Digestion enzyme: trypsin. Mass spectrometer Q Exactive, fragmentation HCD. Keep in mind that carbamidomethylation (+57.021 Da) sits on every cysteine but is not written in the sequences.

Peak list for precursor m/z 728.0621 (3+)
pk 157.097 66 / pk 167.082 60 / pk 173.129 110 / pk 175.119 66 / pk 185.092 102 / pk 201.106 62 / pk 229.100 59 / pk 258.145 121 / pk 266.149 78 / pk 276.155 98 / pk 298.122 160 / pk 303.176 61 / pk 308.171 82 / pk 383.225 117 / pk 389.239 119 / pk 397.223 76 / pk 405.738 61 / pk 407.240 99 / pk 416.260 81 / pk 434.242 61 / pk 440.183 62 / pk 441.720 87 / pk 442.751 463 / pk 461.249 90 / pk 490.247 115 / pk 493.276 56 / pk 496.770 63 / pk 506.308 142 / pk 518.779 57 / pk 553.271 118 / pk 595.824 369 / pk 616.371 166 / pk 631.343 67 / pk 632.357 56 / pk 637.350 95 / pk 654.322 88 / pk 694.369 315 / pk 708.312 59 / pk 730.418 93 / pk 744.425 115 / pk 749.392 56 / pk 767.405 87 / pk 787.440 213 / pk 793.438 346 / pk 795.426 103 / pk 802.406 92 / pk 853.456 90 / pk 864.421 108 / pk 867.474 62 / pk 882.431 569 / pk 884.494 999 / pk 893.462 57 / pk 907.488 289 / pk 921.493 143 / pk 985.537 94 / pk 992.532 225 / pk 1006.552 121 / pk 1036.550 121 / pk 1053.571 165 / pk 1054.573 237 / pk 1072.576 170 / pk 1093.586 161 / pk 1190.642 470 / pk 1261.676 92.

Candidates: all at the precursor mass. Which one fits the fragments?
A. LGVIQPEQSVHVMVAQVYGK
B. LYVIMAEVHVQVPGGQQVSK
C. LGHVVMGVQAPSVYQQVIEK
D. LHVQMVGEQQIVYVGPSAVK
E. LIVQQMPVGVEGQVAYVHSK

Answer: C
Number of matched b and y ions: 1 for A, 0 for B, 22 for C, 1 for D and 0 for E.

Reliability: 0.99
Fragment ions:
1190.642: y10
595.824: y10 2+
793.438: b8
694.369: b7
907.488: y7
992.532: b10
616.371: y5
1093.586: y9
921.493: b9
506.308: b5
258.145: y2-H2O
1006.552: y8
389.239: y3
744.425: y6
185.092: internal-PS
407.240: b4
276.155: y2
637.350: b6
1261.676: y11
461.249: b9 2+
308.171: b3
397.223: b8 2+
631.343: y11 2+
157.097: internal-GV
496.770: b10 2+
167.082: internal-PS-H2O